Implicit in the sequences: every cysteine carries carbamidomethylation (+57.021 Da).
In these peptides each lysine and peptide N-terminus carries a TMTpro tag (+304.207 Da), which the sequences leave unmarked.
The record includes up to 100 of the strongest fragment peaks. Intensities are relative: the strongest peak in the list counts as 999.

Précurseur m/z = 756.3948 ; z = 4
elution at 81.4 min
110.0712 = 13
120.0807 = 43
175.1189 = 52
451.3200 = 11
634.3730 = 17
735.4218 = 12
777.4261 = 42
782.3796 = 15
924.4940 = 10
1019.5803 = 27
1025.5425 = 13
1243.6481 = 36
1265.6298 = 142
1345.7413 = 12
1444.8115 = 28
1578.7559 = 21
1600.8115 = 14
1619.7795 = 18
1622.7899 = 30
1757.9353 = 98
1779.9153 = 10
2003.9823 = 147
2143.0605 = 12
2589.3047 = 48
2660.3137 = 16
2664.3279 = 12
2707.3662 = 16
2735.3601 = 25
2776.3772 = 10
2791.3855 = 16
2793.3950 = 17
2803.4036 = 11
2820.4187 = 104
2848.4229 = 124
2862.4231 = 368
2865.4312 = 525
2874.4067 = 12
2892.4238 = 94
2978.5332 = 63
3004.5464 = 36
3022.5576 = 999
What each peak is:
175.1189	y1
777.4261	y7
924.4940	y8
1025.5425	y9
1243.6481	y11
1578.7559	y14
2003.9823	y19
2589.3047	y24
634.3730	b3
735.4218	b4
1019.5803	b6
1345.7413	b10
1444.8115	b11
1779.9153	b14
2735.3601	b23
2848.4229	b24
2143.0605	y20-NH3
2707.3662	a23
3022.5576	precursor
120.0807	imm. F
What it could be:
1. ETVTQRPGATVPTDFATFPSSAFLR with a sodium ion in place of a proton (+21.982 Da); the site is not settled: 90%
Observed mass: 3021.550 Da

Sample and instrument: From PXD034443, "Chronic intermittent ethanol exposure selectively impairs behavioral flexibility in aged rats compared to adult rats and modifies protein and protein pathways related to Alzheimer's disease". The sample material stems from Rattus norvegicus. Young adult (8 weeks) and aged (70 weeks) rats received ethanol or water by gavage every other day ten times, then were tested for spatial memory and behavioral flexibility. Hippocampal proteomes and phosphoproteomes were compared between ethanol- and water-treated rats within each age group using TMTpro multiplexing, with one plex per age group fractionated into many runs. Conditions of this sample: material: hippocampus; time: aged (70 weeks old at start); tmt mix: ethanol gavage and water gavage rats; fraction: 6. The digesting enzyme was trypsin. MS instrument: Q Exactive HF.